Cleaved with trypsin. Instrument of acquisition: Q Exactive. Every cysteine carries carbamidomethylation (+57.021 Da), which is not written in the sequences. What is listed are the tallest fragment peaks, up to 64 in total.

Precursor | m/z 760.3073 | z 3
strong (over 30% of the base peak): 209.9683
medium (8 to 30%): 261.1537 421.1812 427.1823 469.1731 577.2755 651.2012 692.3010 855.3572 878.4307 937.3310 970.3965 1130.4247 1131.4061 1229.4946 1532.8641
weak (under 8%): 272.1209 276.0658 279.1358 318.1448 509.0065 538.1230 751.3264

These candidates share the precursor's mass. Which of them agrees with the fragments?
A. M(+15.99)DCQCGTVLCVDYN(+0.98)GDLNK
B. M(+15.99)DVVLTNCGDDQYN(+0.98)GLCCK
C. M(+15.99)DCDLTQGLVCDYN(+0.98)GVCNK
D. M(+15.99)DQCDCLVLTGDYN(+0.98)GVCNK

C; M(+15.99)DCDLTQGLVCDYN(+0.98)GVCNK. Count of matched b and y ions: 1 for A, 0 for B, 11 for C and 6 for D.

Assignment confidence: 0.99
Matched peaks:
- 692.3010: y6
- 937.3310: b8
- 577.2755: y5
- 1130.4247: y9
- 855.3572: y7
- 1229.4946: y10
- 261.1537: y2
- 970.3965: y8
- 421.1812: y3
- 651.2012: b5
- 272.1209: N(+0.98)GV internal
- 538.1230: b4